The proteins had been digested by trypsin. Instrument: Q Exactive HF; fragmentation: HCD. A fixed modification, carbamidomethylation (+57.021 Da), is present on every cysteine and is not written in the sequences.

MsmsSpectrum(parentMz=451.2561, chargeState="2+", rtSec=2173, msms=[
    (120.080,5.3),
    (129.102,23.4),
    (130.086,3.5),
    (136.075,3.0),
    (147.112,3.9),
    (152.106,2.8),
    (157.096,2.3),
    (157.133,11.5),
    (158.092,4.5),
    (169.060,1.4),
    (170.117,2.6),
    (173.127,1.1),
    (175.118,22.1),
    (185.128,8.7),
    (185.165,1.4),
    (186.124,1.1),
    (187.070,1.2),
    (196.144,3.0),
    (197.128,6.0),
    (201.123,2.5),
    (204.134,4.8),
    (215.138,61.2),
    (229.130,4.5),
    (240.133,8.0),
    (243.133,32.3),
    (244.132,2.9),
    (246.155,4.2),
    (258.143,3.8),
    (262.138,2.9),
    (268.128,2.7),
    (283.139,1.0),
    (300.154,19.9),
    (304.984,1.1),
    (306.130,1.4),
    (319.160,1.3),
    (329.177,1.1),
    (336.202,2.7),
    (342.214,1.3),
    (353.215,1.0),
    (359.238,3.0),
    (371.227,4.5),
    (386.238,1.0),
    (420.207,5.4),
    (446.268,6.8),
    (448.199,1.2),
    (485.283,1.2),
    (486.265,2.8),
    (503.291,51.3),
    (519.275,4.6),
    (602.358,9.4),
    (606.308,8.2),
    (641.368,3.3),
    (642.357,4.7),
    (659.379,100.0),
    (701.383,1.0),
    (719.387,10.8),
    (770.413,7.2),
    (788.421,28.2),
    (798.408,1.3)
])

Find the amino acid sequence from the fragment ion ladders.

Neutral mass 900.498 Da (precursor m/z 451.2561, 2+).

The y series is read from the C-terminus and starts from water plus a proton (19.018):
y1 175.118: +156.100 = R
y2 246.155: +71.037 = A
y3 359.238: +113.083 = L/I
y4 446.268: +87.030 = S
y5 503.291: +57.023 = G
y6 602.358: +99.067 = V
y7 659.379: +57.021 = G
y8 788.421: +129.042 = E
Between the last y ion and the whole peptide (MH+): 113.08 = L/I

b ions, from the N-terminus, starting at a proton (1.007):
b2 243.133: +242.126 = a gap, perhaps E + L/I, or K + N
b3 300.154: +57.021 = G

The spectrum is assigned to LEGVGSLAR, calculated mass 900.503 Da. The ladders do not distinguish L from I.

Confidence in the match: 99%
Ion assignments: internal GV-CO at 129.102; internal GV at 157.096; internal LA-CO at 157.133; y1-NH3 at 158.092; internal EG-H2O at 169.060; internal SL-CO at 173.127; y1 at 175.118; internal LA at 185.128; internal EG at 187.070; internal SL at 201.123; a2 at 215.138; y2-NH3 at 229.130; internal GSL-H2O at 240.133; b2 at 243.133; y2 at 246.155; internal GSL at 258.143; b3 at 300.154; internal GSLA at 329.177; y3-NH3 at 342.214; y3 at 359.238; y4 at 446.268; y5-H2O at 485.283; y5-NH3 at 486.265; y5 at 503.291; y6 at 602.358; y7-H2O at 641.368; y7-NH3 at 642.357; y7 at 659.379; y8-H2O at 770.413; y8 at 788.421